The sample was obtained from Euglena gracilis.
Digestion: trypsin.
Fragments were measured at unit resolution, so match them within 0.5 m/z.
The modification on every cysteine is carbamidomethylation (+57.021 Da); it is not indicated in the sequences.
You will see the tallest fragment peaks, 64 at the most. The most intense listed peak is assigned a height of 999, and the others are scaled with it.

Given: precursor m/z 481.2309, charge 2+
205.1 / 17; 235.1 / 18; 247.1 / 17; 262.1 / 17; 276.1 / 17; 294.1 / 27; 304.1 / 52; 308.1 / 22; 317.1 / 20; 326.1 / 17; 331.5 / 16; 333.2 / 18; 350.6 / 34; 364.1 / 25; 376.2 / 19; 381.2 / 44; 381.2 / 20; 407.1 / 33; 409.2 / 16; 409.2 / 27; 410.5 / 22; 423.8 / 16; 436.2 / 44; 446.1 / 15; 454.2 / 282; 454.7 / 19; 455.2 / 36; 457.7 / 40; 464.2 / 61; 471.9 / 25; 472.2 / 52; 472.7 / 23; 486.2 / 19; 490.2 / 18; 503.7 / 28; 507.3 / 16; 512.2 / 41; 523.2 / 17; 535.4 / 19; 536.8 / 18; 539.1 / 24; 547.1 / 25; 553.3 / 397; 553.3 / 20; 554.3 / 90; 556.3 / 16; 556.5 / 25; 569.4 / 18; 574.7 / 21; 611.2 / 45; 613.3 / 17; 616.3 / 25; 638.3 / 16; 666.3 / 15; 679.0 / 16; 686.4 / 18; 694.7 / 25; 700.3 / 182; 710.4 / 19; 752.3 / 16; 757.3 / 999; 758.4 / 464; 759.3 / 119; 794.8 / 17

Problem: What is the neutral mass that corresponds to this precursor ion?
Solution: (m/z − 1.00728) × 2 = 960.447 Da.

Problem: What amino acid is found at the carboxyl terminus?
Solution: K, that is, lysine.

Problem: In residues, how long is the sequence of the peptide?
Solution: Number of residues: 8.

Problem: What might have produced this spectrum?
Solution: GFGFVCFK [firm]

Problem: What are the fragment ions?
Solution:
294.1  y2
454.2  y3
553.3  y4
700.3  y5
350.6  y5++
757.3  y6
409.2  b4
436.2  y3-H2O
381.2  a4
472.2  p-H2O++
758.4  y6 M+1

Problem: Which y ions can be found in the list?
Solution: y2, y3, y4, y5 and y6.

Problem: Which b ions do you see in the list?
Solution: b4.

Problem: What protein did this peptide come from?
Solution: Polyadenylate-binding protein (PABP1A, A0AA51UB21), residues 338 to 345.

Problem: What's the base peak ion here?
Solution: Peak at m/z 757.3, assigned y6: the last 6 residues (GFVCFK), charge 1+.